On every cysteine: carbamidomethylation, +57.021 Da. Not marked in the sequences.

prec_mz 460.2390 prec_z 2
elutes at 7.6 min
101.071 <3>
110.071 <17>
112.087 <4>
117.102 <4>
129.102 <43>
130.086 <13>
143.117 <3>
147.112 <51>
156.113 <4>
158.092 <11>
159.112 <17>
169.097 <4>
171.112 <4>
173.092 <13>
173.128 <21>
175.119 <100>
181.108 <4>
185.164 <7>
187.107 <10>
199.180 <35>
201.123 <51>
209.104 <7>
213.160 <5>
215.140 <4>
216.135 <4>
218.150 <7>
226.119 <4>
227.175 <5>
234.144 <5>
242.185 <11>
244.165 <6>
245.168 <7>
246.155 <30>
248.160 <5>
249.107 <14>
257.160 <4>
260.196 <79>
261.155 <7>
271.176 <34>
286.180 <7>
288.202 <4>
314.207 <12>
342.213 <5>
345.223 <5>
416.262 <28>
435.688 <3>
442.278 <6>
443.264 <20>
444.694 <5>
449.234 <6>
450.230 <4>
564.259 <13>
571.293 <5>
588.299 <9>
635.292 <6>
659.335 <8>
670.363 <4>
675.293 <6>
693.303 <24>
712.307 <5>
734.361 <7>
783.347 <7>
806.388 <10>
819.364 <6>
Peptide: IIEDSTNK
Confidence: very high, 99%
Modified residues: none
Elemental formula: C38H66N10O16
Mass error: -2.6 ppm
Explained intensity: 25%
Order not fixed by the main ion series: S5-T6
Annotated peaks: [(147.112, "y1"), (261.155, "y2"), (449.234, "y4"), (564.259, "y5"), (693.303, "y6"), (806.388, "y7"), (227.175, "b2"), (129.102, "y1-H2O"), (130.086, "y1-NH3"), (675.293, "y6-H2O"), (199.180, "a2")]

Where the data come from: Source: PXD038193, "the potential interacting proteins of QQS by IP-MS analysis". Derived from Arabidopsis thaliana. Sample conditions: material: anthers; time: flower stage 12-15; genotype: QQS overexpression (35S:QQS-GFP); extract: anti-GFP immunoprecipitation. The protein sample was treated with trypsin for digestion. The instrument in this experiment was LTQ; ions were fragmented by HCD.